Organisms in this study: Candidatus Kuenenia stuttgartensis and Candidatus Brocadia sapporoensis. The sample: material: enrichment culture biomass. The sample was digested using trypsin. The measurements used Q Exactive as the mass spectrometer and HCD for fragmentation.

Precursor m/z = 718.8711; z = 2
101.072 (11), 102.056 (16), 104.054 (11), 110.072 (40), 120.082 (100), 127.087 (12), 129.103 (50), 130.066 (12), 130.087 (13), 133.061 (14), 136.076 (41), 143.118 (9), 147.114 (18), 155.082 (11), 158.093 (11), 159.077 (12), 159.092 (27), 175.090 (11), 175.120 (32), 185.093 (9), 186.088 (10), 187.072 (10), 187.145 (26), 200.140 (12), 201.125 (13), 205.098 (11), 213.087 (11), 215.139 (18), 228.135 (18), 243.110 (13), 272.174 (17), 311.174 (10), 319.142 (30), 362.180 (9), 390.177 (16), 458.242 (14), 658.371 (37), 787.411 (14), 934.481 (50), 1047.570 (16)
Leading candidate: FGNAIFEPLWSR
Reliability: 99%
Other possibilities: none in contention
Modifications: none | Molecular formula: C69H97N17O17 | Monoisotopic mass: 1435.7248 Da | Precursor error: +2.0 ppm | Intensity explained: 47% | Bond coverage: 7 of 11 | Taxon: Kuenenia stuttgartiensis | Neutral mass: 1435.728 Da
Peak identities: 102.056 -> Imm-E; 120.082 -> Imm-F; 158.093 -> y(1)-NH3; 159.092 -> Imm-W; 175.120 -> y(1); 186.088 -> NA internal; 205.098 -> b(2); 243.110 -> GNA internal; 319.142 -> b(3); 390.177 -> b(4); 658.371 -> y(5); 787.411 -> y(6); 934.481 -> y(7); 1047.570 -> y(8)